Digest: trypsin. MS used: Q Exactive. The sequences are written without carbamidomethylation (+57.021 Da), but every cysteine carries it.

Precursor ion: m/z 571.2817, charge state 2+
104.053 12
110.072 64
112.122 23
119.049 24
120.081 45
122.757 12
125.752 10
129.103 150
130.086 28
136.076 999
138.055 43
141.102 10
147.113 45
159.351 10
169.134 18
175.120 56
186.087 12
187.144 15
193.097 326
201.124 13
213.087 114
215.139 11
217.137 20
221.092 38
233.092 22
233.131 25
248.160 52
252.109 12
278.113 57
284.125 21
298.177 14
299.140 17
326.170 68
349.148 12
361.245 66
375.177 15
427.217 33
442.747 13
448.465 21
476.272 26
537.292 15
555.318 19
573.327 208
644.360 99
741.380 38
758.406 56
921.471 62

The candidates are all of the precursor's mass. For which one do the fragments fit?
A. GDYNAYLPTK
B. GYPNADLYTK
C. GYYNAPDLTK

Pick C, GYYNAPDLTK.

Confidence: almost certain
Fragment annotation: y1 (147.113), y2 (248.160), y3 (361.245), y4 (476.272), y5 (573.327), y6 (644.360), y7 (758.406), y8 (921.471), b2 (221.092), y1-H2O (129.103), y1-NH3 (130.086), y5-H2O (555.318), y7-NH3 (741.380), a2 (193.097), NA internal (186.087), LT-CO internal (187.144), PD internal (213.087), LT internal (215.139), YN internal (278.113), APD internal (284.125), PDL internal (326.170), PDLT internal (427.217), imm(Y) (136.076)